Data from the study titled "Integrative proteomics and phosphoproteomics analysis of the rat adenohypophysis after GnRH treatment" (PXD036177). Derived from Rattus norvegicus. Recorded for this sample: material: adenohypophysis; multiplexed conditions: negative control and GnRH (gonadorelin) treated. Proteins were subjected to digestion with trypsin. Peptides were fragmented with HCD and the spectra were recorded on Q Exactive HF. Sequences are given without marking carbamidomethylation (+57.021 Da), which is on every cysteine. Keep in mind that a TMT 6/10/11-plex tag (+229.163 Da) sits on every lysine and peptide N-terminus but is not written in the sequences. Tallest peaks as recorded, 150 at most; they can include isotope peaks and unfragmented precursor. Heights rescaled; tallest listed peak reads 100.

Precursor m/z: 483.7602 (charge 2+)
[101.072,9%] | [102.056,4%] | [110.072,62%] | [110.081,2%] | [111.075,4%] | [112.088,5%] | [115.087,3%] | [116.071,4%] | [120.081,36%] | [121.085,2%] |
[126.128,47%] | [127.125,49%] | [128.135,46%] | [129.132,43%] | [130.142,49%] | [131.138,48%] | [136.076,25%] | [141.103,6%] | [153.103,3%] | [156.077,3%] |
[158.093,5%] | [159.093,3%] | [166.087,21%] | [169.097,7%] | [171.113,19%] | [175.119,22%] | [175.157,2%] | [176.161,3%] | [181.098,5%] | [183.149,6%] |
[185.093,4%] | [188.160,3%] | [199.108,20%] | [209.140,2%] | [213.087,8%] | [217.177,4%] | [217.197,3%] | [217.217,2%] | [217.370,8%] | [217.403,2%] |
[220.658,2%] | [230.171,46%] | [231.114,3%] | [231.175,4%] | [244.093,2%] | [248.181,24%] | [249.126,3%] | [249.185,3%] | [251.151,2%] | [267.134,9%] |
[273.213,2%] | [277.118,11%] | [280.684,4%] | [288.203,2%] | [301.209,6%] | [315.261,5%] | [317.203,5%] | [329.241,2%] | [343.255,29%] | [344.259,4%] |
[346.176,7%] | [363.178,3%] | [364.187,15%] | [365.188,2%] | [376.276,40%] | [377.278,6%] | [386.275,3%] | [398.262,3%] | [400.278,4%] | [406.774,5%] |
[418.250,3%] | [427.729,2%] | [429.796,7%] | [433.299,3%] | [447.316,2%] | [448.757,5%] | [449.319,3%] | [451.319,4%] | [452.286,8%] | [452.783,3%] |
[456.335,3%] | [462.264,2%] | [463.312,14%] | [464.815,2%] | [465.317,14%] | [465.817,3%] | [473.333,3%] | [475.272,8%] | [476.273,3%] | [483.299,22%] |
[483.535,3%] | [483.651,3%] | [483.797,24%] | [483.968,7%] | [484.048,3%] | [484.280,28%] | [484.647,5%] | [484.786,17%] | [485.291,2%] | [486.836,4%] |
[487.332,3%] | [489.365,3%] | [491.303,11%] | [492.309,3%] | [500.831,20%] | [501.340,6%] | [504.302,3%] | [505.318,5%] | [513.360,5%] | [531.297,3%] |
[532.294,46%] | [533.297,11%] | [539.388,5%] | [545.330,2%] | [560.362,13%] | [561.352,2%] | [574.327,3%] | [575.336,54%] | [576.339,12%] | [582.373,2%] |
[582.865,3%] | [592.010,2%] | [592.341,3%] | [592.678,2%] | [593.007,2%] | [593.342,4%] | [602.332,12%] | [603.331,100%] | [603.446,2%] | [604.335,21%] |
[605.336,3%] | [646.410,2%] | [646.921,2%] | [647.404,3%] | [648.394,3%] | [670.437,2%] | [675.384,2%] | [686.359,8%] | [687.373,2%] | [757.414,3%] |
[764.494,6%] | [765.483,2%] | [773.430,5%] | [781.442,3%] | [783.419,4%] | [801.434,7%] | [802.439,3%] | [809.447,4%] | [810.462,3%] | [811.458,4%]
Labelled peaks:
166.087,y1 +F
267.134,y2 +T
364.187,y3 +P
317.203,b1 +S
418.250,b2 +T
475.272,b3 +G
532.294,b4 +G
603.331,b5 +A
801.434,b7 +PT
249.126,y2-18
346.176,y3-18
783.419,b7-18
504.302,a4
575.336,a5
120.081,imm(F)
230.171,cleaved tag
126.128,reporter
127.125,reporter
128.135,reporter
129.132,reporter
130.142,reporter
131.138,reporter
121.085,imm(F)+i
231.175,cleaved tag+i
365.188,y3+i
476.273,b3+i
533.297,b4+i
576.339,a5+i
604.335,b5+i
605.336,b5+2i
802.439,b7+i
Matches:
1. STGGAPTF 0.99
PTMs: only the fixed ones; Theoretical neutral mass: 965.5021 Da; Protein's organism: Rattus norvegicus; Observed mass: 965.506 Da